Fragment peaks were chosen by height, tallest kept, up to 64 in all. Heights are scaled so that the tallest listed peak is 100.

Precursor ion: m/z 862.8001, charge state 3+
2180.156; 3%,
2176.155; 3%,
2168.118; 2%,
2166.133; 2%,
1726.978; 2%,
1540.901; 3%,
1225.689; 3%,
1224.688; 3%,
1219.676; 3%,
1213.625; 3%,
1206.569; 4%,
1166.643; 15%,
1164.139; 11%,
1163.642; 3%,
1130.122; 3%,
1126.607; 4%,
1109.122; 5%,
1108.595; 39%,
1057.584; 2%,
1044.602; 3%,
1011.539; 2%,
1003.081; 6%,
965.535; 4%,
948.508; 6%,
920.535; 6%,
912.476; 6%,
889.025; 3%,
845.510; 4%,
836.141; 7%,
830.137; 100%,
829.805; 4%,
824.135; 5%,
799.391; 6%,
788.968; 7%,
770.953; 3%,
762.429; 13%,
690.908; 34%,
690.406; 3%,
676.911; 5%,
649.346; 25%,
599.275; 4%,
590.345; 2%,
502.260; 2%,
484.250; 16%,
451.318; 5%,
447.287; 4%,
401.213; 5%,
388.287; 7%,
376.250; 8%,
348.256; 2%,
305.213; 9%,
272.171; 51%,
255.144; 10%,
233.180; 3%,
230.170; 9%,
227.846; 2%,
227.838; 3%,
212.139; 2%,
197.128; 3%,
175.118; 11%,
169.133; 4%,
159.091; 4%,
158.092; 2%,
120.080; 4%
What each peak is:
mz,ion
175.118,y1
272.171,y2
401.213,y3
1206.569,y10
376.250,b1
447.287,b2
649.346,b4
762.429,b5
948.508,b6
690.908,b7 2+
788.968,b9 2+
845.510,b10 2+
889.025,b11 2+
1003.081,b13 2+
158.092,y1-NH3
255.144,y2-NH3
484.250,y4-H3PO4
599.275,y5-H3PO4
799.391,y7-H3PO4
912.476,y8-H3PO4
1011.539,y9-H3PO4
1108.595,y10-H3PO4
1540.901,y11-H3PO4
770.953,y11-H3PO4 2+
1726.978,y12-H3PO4
920.535,y13-H3PO4 2+
1044.602,b14-H3PO4 2+
1109.122,b15-H3PO4 2+
348.256,a1
830.137,p-H3PO4 3+
169.133,PV-CO internal
197.128,PV internal
159.091,Imm-W
305.213,intact tag
Leading candidate: [TMTpro]-AASDIWK[TMTpro]PVLSIDT[Phospho]EPR
Confidence: 0.98
PTMs: a TMTpro tag on the N-terminus, a TMTpro tag on K7 and phosphorylation on T14
Bonds covered: 13 of 16
Protein: Chromosome alignment-maintaining phosphoprotein 1 (CHAMP1, Q96JM3)
Organism: Homo sapiens

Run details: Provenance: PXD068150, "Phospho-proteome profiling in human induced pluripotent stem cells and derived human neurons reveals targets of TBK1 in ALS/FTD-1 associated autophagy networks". The sample was sourced from Homo sapiens. Conditions of this sample: method: TMTpro 18-plex, Orbitrap HCD MS2. Digestion was done with trypsin. Fragmentation used: HCD.